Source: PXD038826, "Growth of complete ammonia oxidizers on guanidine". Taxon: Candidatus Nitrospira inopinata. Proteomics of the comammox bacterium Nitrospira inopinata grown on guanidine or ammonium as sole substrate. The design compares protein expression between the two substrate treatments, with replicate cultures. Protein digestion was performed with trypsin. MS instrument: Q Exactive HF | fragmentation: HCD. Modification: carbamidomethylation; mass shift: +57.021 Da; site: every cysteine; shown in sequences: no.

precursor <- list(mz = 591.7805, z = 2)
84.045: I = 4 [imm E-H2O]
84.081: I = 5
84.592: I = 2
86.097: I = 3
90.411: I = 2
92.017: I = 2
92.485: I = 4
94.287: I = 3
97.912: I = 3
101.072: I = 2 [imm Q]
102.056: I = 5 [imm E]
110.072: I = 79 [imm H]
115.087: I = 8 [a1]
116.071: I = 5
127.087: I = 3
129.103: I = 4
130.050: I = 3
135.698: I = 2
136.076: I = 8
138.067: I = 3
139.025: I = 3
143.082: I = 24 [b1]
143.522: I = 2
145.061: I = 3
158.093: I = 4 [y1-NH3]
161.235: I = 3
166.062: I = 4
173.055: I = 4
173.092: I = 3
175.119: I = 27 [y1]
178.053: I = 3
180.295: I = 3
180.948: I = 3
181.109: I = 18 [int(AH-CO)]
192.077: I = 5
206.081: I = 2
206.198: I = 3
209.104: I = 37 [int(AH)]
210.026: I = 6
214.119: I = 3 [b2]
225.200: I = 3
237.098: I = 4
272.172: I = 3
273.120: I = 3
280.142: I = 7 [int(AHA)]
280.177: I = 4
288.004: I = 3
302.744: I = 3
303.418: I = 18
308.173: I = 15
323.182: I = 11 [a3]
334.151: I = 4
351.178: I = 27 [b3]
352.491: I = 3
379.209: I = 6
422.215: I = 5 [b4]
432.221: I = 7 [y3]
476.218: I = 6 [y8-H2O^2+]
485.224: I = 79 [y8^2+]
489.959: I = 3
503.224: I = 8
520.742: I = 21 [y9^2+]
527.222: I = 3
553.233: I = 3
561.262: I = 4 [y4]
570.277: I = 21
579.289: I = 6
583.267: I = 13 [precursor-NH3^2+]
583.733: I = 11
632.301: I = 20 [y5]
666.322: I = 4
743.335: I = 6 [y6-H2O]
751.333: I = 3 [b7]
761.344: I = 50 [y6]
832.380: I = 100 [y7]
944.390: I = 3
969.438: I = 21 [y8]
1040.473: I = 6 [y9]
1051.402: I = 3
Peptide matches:
1) [Carbamyl]-VAHAEAEQER, strong
PTMs: carbamylation on the N-terminus; Calculated mass: 1181.5425 Da; Error: +3.3 ppm; Explained intensity: 72%; Bond coverage: 8 of 9; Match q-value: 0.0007; Protein: Putative Outer membrane efflux protein (NITINOP_0490, A0A0S4KQM6); Organism: Candidatus Nitrospira